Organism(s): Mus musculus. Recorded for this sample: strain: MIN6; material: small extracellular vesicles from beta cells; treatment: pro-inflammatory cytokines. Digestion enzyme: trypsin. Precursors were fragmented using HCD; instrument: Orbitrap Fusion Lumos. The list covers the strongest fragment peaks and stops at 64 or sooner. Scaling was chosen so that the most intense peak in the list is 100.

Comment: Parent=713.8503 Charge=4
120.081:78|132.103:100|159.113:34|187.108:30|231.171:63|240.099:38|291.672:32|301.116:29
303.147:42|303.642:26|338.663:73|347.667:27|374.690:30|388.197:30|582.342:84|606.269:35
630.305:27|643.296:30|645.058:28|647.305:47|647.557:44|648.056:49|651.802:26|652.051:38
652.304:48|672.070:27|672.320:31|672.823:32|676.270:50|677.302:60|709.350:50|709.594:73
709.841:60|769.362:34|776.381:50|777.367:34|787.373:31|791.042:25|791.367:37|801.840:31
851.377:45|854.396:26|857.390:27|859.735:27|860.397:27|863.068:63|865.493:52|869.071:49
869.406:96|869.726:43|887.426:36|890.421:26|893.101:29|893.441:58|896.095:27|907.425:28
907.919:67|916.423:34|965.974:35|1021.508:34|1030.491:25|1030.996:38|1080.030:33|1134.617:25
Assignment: QQTQHAVEGDC[+57.0215]DIHVLKQDGQFSVL
Assignment confidence: 90%
Molecular formula: C121H190N36O42S
Theoretical neutral mass: 2851.3559 Da
Precursor error: +5.7 ppm
Share of listed intensity explained: 48%
Bonds covered: 8 of 24
Protein: Alpha-2-HS-glycoprotein (AHSG, P12763)
Position in protein: 104-128
Taxon: Bos taurus
Observed mass: 2851.372 Da
Specificity: one end was not made by the enzyme
Order not shown by the fragments: Q1-A6, G9-V15, Q18-S23
Annotation:
120.081:78 [immonium F]|132.103:100 [y1]|159.113:34 [internal-SV-CO]|187.108:30 [internal-SV]|231.171:63 [y2]|240.099:38 [b2-NH3]|291.672:32 [n/a]|301.116:29 [internal-QDG]
303.147:42 [b5-H2O++]|303.642:26 [n/a]|338.663:73 [b6-H2O++]|347.667:27 [b6++]|374.690:30 [n/a]|388.197:30 [b7-H2O++]|582.342:84 [n/a]|606.269:35 [b5-NH3]
630.305:27 [n/a]|643.296:30 [n/a]|645.058:28 [n/a]|647.305:47 [n/a]|647.557:44 [n/a]|648.056:49 [n/a]|651.802:26 [n/a]|652.051:38 [n/a]
652.304:48 [n/a]|672.070:27 [n/a]|672.320:31 [n/a]|672.823:32 [n/a]|676.270:50 [b12-H2O++]|677.302:60 [b6-NH3]|709.350:50 [precursor-H2O++++]|709.594:73 [precursor-NH3++++]
709.841:60 [precursor-NH3++++ 13C]|769.362:34 [n/a]|776.381:50 [n/a]|777.367:34 [n/a]|787.373:31 [n/a]|791.042:25 [n/a]|791.367:37 [n/a]|801.840:31 [b14-NH3++]
851.377:45 [b15-NH3++]|854.396:26 [n/a]|857.390:27 [n/a]|859.735:27 [n/a]|860.397:27 [n/a]|863.068:63 [n/a]|865.493:52 [n/a]|869.071:49 [n/a]
869.406:96 [n/a]|869.726:43 [n/a]|887.426:36 [n/a]|890.421:26 [n/a]|893.101:29 [n/a]|893.441:58 [y8]|896.095:27 [n/a]|907.425:28 [b16-H2O++]
907.919:67 [b16-NH3++]|916.423:34 [b16++]|965.974:35 [y17++]|1021.508:34 [n/a]|1030.491:25 [y18++]|1030.996:38 [y18++ 13C]|1080.030:33 [y19++]|1134.617:25 [y10]